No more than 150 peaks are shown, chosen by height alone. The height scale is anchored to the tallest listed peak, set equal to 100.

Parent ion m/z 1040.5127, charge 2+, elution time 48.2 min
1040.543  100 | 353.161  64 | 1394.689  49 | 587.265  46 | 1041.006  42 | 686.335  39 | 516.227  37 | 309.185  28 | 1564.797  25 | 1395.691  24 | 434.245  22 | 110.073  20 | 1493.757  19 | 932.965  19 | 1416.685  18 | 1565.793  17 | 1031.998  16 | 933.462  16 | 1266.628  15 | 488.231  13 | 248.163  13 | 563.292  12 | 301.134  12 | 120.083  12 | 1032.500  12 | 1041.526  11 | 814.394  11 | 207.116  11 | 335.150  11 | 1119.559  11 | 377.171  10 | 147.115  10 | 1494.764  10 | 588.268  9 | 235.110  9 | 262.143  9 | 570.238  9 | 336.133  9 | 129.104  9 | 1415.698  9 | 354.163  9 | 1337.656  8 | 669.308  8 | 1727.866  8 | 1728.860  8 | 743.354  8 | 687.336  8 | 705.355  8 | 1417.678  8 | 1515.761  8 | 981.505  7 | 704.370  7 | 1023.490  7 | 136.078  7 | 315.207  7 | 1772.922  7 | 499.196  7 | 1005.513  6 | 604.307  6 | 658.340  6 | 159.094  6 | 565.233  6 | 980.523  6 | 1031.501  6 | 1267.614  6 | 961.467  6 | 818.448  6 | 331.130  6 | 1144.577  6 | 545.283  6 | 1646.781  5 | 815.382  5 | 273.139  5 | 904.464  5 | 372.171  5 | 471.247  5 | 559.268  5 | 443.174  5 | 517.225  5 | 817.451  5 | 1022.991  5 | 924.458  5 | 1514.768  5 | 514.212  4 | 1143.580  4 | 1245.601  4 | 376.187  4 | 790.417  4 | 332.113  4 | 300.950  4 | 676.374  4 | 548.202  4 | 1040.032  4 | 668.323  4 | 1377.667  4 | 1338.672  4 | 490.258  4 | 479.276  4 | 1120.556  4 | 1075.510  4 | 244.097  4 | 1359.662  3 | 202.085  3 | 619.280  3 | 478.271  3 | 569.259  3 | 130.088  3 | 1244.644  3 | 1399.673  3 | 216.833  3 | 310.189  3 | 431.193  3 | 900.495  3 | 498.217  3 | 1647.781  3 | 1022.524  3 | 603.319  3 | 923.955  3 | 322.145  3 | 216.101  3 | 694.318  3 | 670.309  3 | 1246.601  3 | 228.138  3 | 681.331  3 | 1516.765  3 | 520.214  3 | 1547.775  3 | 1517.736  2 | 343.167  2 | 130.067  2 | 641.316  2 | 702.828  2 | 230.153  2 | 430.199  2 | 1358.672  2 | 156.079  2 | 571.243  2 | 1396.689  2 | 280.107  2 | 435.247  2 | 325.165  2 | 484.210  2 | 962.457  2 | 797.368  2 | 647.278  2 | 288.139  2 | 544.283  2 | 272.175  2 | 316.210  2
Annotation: 147.115 y1+ | 248.163 y2+ | 434.245 y3+ | 563.292 y4+ | 676.374 y5+ | 790.417 y6+ | 904.464 y7+ | 1005.513 y8+ | 1119.559 y9+ | 1266.628 y10+ | 1337.656 y11+ | 1394.689 y12+ | 1493.757 y13+ | 1564.797 y14+ | 1727.866 y15+ | 932.965 y16++ | 216.101 b2+ | 353.161 b3+ | 516.227 b4+ | 587.265 b5+ | 686.335 b6+ | 743.354 b7+ | 814.394 b8+ | 961.467 b9+ | 1075.510 b10+ | 702.828 b13++ | 1517.736 b14+ | 1646.781 b15+ | 129.104 y1-H2O+ | 130.088 y1-NH3+ | 230.153 y2-H2O+ | 545.283 y4-H2O+ | 1377.667 y12-NH3+ | 1547.775 y14-NH3+ | 923.955 y16-H2O++ | 924.458 y16-NH3++ | 335.150 b3-H2O+ | 336.133 b3-NH3+ | 498.217 b4-H2O+ | 499.196 b4-NH3+ | 569.259 b5-H2O+ | 570.238 b5-NH3+ | 668.323 b6-H2O+ | 669.308 b6-NH3+ | 797.368 b8-NH3+ | 694.318 b13-NH3++ | 815.382 b15-NH3++ | 325.165 a3+ | 488.231 a4+ | 559.268 a5+ | 658.340 a6+ | 1031.501 p-H2O++ | 1031.998 p-NH3++ | 207.116 int YA-CO | 228.138 int NL | 235.110 int YA | 273.139 int HY-CO | 288.139 int WT | 301.134 int HY | 372.171 int HYA | 110.073 Imm-H | 120.083 Imm-F | 136.078 Imm-Y | 159.094 Imm-W | 354.163 b3+ 13C | 435.247 y3+ 13C | 571.243 b5-NH3+ 13C | 588.268 b5+ 13C | 670.309 b6-NH3+ 13C | 687.336 b6+ 13C | 933.462 y16++ 13C | 1032.500 p-NH3++ 13C | 1120.556 y9+ 13C | 1395.691 y12+ 13C | 1396.689 y12+ 13C2 | 1494.764 y13+ 13C | 1565.793 y14+ 13C | 1647.781 b15+ 13C | 1728.860 y15+ 13C
First choice: TNHYAVGAFNTNNLEWTK
Confidence: 98%
Modifications: none
Chemical formula: C93H134N26O29
Calculated mass: 2078.9810 Da
Precursor mass error: +14.3 ppm
Bonds covered: 16 of 17
Order taken from the database: T1-N2

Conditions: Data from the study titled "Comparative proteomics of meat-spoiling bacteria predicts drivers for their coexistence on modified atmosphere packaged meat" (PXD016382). Experimental condition: material: bacterial cells; medium: meat simulation medium; time: exponential growth phase. Digestion was done with trypsin. Which instrument and fragmentation? Q Exactive HF-X and HCD.